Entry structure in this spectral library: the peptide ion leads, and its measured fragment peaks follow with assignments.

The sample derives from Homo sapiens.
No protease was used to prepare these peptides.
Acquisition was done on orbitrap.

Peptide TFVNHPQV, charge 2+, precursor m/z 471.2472
(70.062 0.043)
(72.081 0.289) <imm. V>
(74.061 0.130) <a1>
(84.045 0.104) <imm. Q-NH3>
(84.081 0.072)
(86.097 0.280)
(101.071 0.103) <imm. Q>
(102.055 0.020)
(104.053 0.062)
(110.072 0.097) <imm. H>
(117.102 0.063)
(118.086 0.023) <y1>
(120.081 0.199) <imm. F>
(129.102 0.095)
(132.102 0.126)
(136.061 0.102)
(136.075 0.095)
(143.118 0.058)
(159.076 0.031)
(166.085 0.026)
(176.106 0.027)
(182.082 0.042)
(184.073 0.060)
(189.123 0.106)
(197.128 0.033)
(211.107 0.035)
(218.394 0.023)
(219.149 0.040)
(221.128 1.000) <a2>
(226.118 0.100) <internal-PQ>
(228.134 0.084) <y2-H2O>
(235.117 0.037) <internal-HP>
(242.150 0.024)
(243.133 0.030)
(246.144 0.017) <y2>
(249.123 0.201) <b2>
(252.109 0.069) <internal-NH>
(285.098 0.023)
(326.171 0.049) <y3-NH3>
(333.165 0.039)
(342.176 0.017)
(343.197 0.339) <y3>
(351.177 0.233) <internal-VNH>
(353.195 0.049)
(412.740 0.042)
(434.238 0.019)
(462.244 0.078) <y4-H2O>
(480.257 0.053) <y4>
(487.298 0.080)
(498.244 0.017) <internal-FVNH>
(576.277 0.042)
(594.302 0.147) <y5>
(600.379 0.041)
(608.316 0.020)
(633.342 0.017)
(676.341 0.038) <y6-NH3>
(693.367 0.421) <y6>
(698.368 0.048)
(714.423 0.311)
(721.398 0.101)
(734.394 0.024)
(791.411 0.039)
(825.443 0.022)
(840.436 0.046) <y7>
Confidence: high, 99%

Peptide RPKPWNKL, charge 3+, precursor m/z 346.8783
(72.080 0.106)
(74.060 0.036)
(84.045 0.038)
(84.081 0.399) <imm. K-NH3>
(86.097 1.000) <imm. L/I>
(104.053 0.047)
(110.071 0.072)
(112.087 0.073) <imm. R-NH3>
(120.081 0.115)
(129.102 0.652)
(130.065 0.049)
(132.102 0.123) <y1>
(136.076 0.131)
(157.109 0.070)
(166.086 0.033)
(169.133 0.032)
(178.605 0.037)
(195.112 0.060)
(209.091 0.043)
(216.133 0.038)
(218.101 0.041)
(221.150 0.048)
(226.118 0.062)
(226.156 0.049)
(235.118 0.043)
(254.161 0.238) <b2>
(260.197 0.031) <y2>
(271.187 0.037)
(284.138 0.053)
(319.200 0.066)
(321.173 0.033)
(325.869 0.030)
(328.845 0.029)
(331.542 0.039)
(333.197 0.028) <b5++>
(356.201 0.064)
(364.245 0.046) <b3-H2O>
(364.836 0.048)
(365.228 0.046) <b3-NH3>
(367.707 0.048)
(374.239 0.042) <y3>
(376.162 0.031)
(381.705 0.054) <b6-NH3++>
(382.257 0.152) <b3>
(386.144 0.042)
(390.216 0.042) <b6++>
(398.181 0.042) <internal-PWN>
(445.751 0.042) <b7-NH3++>
(454.271 0.064) <b7++>
(454.758 0.062)
(469.287 0.030)
(544.286 0.034)
(570.264 0.043)
(657.368 0.126) <y5>
(665.382 0.045) <b5>
(668.321 0.053)
(762.399 0.045) <b6-NH3>
(779.424 0.054) <b6>
(796.428 0.102)
(925.535 0.332)
(958.539 0.031)
(977.528 0.081)
(1021.590 0.143)
(1038.617 0.486) <precursor>
Confidence: high, 99%